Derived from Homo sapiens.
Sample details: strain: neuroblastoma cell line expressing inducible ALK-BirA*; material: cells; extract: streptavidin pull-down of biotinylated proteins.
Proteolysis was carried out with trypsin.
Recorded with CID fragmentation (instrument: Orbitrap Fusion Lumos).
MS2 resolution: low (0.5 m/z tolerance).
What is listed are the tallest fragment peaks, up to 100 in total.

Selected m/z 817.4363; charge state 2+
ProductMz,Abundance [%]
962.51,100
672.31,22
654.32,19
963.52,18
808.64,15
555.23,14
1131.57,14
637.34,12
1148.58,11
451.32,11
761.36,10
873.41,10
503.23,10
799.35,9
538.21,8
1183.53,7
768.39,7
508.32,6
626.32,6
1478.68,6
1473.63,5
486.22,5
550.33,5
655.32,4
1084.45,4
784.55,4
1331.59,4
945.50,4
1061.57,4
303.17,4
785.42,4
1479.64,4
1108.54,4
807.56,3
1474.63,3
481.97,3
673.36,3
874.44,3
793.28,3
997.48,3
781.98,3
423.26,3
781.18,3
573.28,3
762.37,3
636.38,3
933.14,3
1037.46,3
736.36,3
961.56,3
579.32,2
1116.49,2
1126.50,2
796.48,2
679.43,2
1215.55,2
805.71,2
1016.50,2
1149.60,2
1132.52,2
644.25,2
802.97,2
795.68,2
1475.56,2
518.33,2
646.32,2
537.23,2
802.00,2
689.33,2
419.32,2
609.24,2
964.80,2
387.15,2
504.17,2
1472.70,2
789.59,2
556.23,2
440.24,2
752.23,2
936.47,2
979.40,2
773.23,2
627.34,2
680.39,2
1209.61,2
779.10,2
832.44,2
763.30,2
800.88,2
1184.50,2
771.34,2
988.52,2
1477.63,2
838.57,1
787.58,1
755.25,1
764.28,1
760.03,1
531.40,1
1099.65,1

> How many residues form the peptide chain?
13 residues.

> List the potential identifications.
- GDVDVSVPEVEGK[+304.2071] [0.99]

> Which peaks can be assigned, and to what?
- y1 +K[+304.2071], 451.32
- y2 +G, 508.32
- y3 +E, 637.34
- y4 +V, 736.36
- y6 +PE, 962.51
- y7 +V, 1061.57
- y8 +S, 1148.58
- b5, 486.22
- b6 +S, 573.28
- b7 +V, 672.31
- b10 +PEV, 997.48
- b11 +E, 1126.50
- b12 +G, 1183.53
- y6-NH3, 945.50
- y8-NH3, 1131.57
- b6-H2O, 555.23
- b7-H2O, 654.32
- b11-H2O, 1108.54
- precursor-H2O^2+, 808.64
- b6-H2O 13C, 556.23
- b7-H2O 13C, 655.32
- b7 13C, 673.36
- y6 13C, 963.52
- y8-NH3 13C, 1132.52
- y8 13C, 1149.60
- b12 13C, 1184.50

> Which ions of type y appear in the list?
y1, y2, y3, y4, y6, y7 and y8.